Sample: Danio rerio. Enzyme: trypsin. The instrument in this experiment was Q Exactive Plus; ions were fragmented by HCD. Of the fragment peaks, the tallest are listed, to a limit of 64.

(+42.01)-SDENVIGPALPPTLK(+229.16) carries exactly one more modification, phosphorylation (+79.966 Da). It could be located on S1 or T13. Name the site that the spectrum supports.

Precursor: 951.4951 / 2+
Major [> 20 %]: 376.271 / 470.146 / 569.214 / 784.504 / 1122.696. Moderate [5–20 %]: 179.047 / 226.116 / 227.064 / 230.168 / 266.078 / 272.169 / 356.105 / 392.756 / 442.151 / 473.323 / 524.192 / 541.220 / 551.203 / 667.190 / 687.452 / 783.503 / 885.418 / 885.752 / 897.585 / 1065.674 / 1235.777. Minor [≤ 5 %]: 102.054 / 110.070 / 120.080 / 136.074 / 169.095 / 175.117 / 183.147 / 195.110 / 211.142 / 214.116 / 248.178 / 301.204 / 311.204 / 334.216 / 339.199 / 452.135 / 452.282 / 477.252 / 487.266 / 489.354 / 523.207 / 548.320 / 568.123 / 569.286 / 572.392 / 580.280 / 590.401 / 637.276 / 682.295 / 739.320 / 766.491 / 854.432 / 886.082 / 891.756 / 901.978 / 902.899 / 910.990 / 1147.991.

Judged by b5 at 667.190, y5 at 784.504 and y9 at 1122.696, the fit is to S1 and not to T13. The modification is assigned to S1: (+42.01)-S(+79.97)DENVIGPALPPTLK(+229.16).

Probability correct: 0.99
Identified fragments:
* 784.504 = y5
* 569.214 = b5-H3PO4
* 470.146 = b4-H3PO4
* 1122.696 = y9
* 376.271 = y1
* 667.190 = b5
* 230.168 = whole tag
* 1065.674 = y8
* 227.064 = b2-H3PO4
* 356.105 = b3-H3PO4
* 687.452 = y4
* 897.585 = y6
* 1235.777 = y10
* 226.116 = int GPA
* 590.401 = y3
* 183.147 = int LP-CO
* 682.295 = b6-H3PO4
* 489.354 = y2
* 169.095 = int PA
* 339.199 = int IGPA
* 739.320 = b7-H3PO4
* 766.491 = y5-H2O
* 211.142 = int LP
* 568.123 = b4
* 195.110 = int PP
* 572.392 = y3-H2O
* 214.116 = int NV
* 102.054 = imm E